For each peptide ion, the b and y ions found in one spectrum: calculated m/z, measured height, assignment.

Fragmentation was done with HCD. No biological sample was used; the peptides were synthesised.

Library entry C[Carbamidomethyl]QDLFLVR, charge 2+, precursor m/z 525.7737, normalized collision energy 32
762.451 (999) y6+
534.340 (559) y4+
647.424 (374) y5+
387.271 (282) y3+
404.123 (216) b3+
175.119 (196) y1+
289.096 (176) b2+
274.187 (144) y2+
890.509 (137) y7+
517.208 (13) b4+
664.276 (7) b5+
777.360 (5) b6+
324.216 (5) y5++
445.758 (4) y7++

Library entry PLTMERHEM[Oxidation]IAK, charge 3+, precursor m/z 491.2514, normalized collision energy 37
147.113 (999) y1+
218.150 (973) y2+
631.305 (534) y10++
211.144 (526) b2+
571.260 (523) b9++
497.742 (486) b8++
687.847 (320) y11++
433.221 (193) b7++
331.234 (180) y3+
312.192 (151) b3+
572.275 (122) b5+
728.376 (103) b6+
744.371 (82) y6+
580.781 (62) y9++
478.269 (62) y4+
627.802 (58) b10++
994.477 (49) b8+
1029.515 (48) y8+
515.261 (45) y8++

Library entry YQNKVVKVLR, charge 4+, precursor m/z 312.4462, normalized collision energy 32
387.271 (999) y3+
175.119 (821) y1+
288.203 (812) y2+
515.366 (624) y4+
614.435 (308) y5+
713.503 (107) y6+
258.187 (81) y4++
292.129 (79) b2+
307.721 (42) y5++

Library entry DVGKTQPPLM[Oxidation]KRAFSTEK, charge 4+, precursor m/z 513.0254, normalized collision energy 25
612.333 (999) y16+++
710.884 (178) y12++
474.259 (135) y12+++
662.358 (134) y11++
215.103 (101) b2+
629.325 (59) b6+
606.326 (41) b11++
825.438 (33) y14++
550.628 (25) y14+++
634.996 (23) b17+++
147.113 (21) y1+
613.832 (20) y10++
315.166 (19) b6++
645.356 (18) y17+++
593.326 (18) y15+++
557.290 (13) y9++
501.267 (13) b5+
774.914 (9) y13++
363.693 (8) b7++
306.155 (6) y5++
480.266 (5) b13+++

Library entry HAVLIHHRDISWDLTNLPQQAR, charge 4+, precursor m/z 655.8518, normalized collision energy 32
599.326 (999) y5+
790.908 (447) b13++
527.608 (291) b13+++
300.167 (186) y5++
954.995 (177) b16++
826.453 (148) y7+
847.450 (123) b14++
209.103 (88) b2+
502.273 (80) y4+
712.410 (77) y6+
565.302 (63) b14+++
636.999 (59) b16+++
175.119 (57) y1+
927.501 (48) y8+
534.340 (48) b5+
897.974 (48) b15++
596.839 (46) b10++
540.297 (41) b9++
421.256 (41) b4+
374.215 (40) y3+
308.172 (39) b3+
640.355 (37) b11++
792.417 (36) b20+++
671.399 (33) b6+
733.394 (33) b12++
598.985 (32) b15+++
906.971 (31) y15++
674.694 (30) b17+++
356.709 (28) y6++
246.156 (24) y2+
1011.537 (21) b17++
489.265 (20) b12+++
336.203 (18) b6++
578.309 (16) y10++
482.783 (15) b8++

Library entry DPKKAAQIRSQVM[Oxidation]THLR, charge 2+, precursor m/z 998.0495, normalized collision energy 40
175.119 (999) y1+
425.262 (550) y3+
940.536 (360) y16++
526.310 (244) y4+
288.203 (219) y2+
213.087 (124) b2+
540.314 (120) b5+
892.010 (110) y15++
341.182 (80) b3+
739.410 (47) b7+
1008.595 (46) b9+
852.494 (41) b8+
611.351 (37) b6+
469.277 (32) b4+

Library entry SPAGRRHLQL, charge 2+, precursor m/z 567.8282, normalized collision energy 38
502.281 (999) b9++
438.252 (663) b8++
185.092 (501) b2+
625.353 (465) b6+
524.312 (444) y9++
260.160 (341) y2+
132.102 (265) y1+

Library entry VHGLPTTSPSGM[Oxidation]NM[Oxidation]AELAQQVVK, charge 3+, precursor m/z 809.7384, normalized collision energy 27
817.897 (999) y15++
407.240 (913) b4+
985.568 (719) y9+
785.488 (674) y7+
793.420 (622) b8+
672.404 (618) y6+
914.531 (571) y8+
721.824 (484) b14++
237.135 (369) b2+
1010.988 (368) y19++
821.864 (318) b16++
294.156 (316) b3+
246.181 (295) y2+
601.367 (274) y5+
147.113 (258) y1+
648.306 (203) b13++
861.413 (198) y16++
473.308 (193) y4+
706.388 (169) b7+
977.505 (167) b10+
345.250 (165) y3+
1246.646 (152) y11+
1181.562 (147) b12+
725.855 (146) y13++
757.342 (139) b15++
623.827 (132) y11++
1132.603 (129) y10+
1034.526 (129) b11+
878.406 (116) b17++
605.341 (108) b6+
1091.517 (89) b21++
1041.983 (88) b20++
566.805 (74) y10++
591.285 (69) b12++
1295.605 (58) b13+
911.937 (48) y17++
913.924 (44) b18++
962.461 (44) y18++
977.953 (40) b19++
769.371 (38) y14++
1537.735 (37) y14+
504.293 (36) b5+
1096.040 (34) y21++
1634.788 (34) y15+
1393.681 (32) y12+

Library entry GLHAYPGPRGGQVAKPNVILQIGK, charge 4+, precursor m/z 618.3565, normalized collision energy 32
308.172 (999) b3+
204.134 (960) y2+
147.113 (746) y1+
379.209 (691) b4+
596.305 (502) b12++
981.609 (426) y9+
542.272 (415) b5+
317.218 (383) y3+
558.361 (340) y5+
491.308 (336) y9++
671.445 (328) y6+
171.113 (245) b2+
681.357 (225) b14++
638.355 (212) b19+++
643.718 (205) y19+++
445.277 (173) y4+
645.839 (157) b13++
770.513 (146) y7+
698.072 (142) y20+++
721.751 (137) y21+++
696.346 (135) b7+
159.113 (126) y3++

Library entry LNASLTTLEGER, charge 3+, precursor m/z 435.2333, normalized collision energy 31
490.226 (999) y4+
361.183 (645) y3+
603.310 (474) y5+
175.119 (332) y1+
228.134 (140) b2+
704.357 (78) y6+
304.162 (36) y2+
302.158 (33) y5++
299.171 (31) b3+
386.203 (19) b4+
181.095 (14) y3++